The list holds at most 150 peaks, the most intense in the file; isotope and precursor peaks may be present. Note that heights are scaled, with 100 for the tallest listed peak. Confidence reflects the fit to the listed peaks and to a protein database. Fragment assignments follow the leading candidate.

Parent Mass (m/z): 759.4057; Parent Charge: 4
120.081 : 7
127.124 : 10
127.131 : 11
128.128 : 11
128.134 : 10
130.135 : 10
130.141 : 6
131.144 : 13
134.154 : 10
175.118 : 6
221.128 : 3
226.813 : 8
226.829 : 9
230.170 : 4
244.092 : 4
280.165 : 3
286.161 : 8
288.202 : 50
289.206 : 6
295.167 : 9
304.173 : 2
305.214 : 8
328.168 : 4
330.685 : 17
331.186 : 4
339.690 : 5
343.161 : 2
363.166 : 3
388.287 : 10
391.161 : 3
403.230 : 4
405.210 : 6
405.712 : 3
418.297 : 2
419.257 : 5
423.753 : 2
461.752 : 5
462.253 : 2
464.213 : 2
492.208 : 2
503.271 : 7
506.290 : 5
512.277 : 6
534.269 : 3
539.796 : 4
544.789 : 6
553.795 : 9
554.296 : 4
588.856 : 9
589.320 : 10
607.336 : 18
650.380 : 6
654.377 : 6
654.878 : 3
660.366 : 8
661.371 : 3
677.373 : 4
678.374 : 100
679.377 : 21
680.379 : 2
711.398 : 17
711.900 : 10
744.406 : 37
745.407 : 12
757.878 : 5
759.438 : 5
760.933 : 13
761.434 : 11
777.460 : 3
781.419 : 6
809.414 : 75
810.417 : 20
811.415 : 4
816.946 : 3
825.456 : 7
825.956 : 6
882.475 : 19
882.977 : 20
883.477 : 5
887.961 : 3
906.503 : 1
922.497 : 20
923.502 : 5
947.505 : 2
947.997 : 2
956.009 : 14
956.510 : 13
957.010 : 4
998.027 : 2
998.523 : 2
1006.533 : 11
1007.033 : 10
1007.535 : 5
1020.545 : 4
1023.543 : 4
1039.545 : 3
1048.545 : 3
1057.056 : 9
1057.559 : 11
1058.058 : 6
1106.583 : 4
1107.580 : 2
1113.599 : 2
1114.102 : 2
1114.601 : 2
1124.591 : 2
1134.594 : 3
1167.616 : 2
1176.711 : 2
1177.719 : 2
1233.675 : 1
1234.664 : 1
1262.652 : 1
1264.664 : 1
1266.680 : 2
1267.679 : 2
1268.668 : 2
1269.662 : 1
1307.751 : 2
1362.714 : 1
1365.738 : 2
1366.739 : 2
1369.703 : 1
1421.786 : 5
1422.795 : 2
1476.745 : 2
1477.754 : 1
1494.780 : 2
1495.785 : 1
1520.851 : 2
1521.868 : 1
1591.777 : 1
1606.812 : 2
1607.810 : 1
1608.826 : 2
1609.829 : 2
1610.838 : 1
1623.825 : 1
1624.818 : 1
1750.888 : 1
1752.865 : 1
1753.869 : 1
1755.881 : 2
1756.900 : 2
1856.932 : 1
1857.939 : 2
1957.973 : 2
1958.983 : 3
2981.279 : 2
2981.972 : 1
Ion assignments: y1 +R (175.12); y2 +L (288.20); y3 +D (403.23); y4 +M (534.27); y6 +PI (744.41); y7 +K(+304.21) (1176.71); y7^2+ (588.86); y8 +M (1307.75); y8^2+ (654.38); y9 +N (1421.79); y9^2+ (711.40); y10 +V (1520.85); y11^2+ +E (825.46); y12^2+ +N (882.48); y13^2+ +F (956.01); y14^2+ +T (1006.53); y15^2+ +T (1057.06); y16^2+ +L (1113.60); b1 +(+304.21)-N (419.26); b2 +S (506.29); b3 +T (607.34); b4 +A (678.37); b5 +M (809.41); b6 +L (922.50); b7 +T (1023.54); b8 +T (1124.59); y11-NH3^2+ (816.95); y14-NH3^2+ (998.03); y15-NH3^2+ (1048.55); b3-H2O (589.32); b4-H2O (660.37); b8-H2O (1106.58); a4 (650.38); a5 (781.42); internal NE (244.09); internal NEV (343.16); internal TFN (363.17); internal FNE (391.16); internal TTFN (464.21); internal TFNE (492.21); internal VNMK(+304.21) (777.46); imm(F) (120.08); cleaved tag (305.21); reporter ion (127.12); reporter ion (127.13); reporter ion (128.13); reporter ion (128.13); reporter ion (130.14); reporter ion (130.14); reporter ion (131.14); reporter ion (134.15); y2 isotope (289.21); y8^2+ isotope (654.88); b4-H2O isotope (661.37); b4 isotope (679.38); b4 2nd isotope (680.38); y9^2+ isotope (711.90); y6 isotope (745.41); b5 isotope (810.42); b5 2nd isotope (811.42); y11^2+ isotope (825.96); y12^2+ isotope (882.98); y12^2+ 2nd isotope (883.48); b6 isotope (923.50); y13^2+ isotope (956.51); y13^2+ 2nd isotope (957.01); y14-NH3^2+ isotope (998.52); y14^2+ isotope (1007.03); y14^2+ 2nd isotope (1007.54); y15^2+ isotope (1057.56); y15^2+ 2nd isotope (1058.06); b8-H2O isotope (1107.58); y16^2+ isotope (1114.10); y16^2+ 2nd isotope (1114.60); y7 isotope (1177.72); y9 isotope (1422.80)
Peptide call: (+304.21)-NSTAMLTTFNEVNMK(+304.21)PIMDLR (prob. 0.99)
Molecular formula: C119[13C]14H222N30[15N]4O39S3
Precursor mass error: -0.3 ppm
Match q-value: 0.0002
Neutral mass: 3033.594 Da
Residues the ladder does not order: P16-I17

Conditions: Enzyme used for proteolysis: trypsin. Recorded on Orbitrap Fusion Lumos.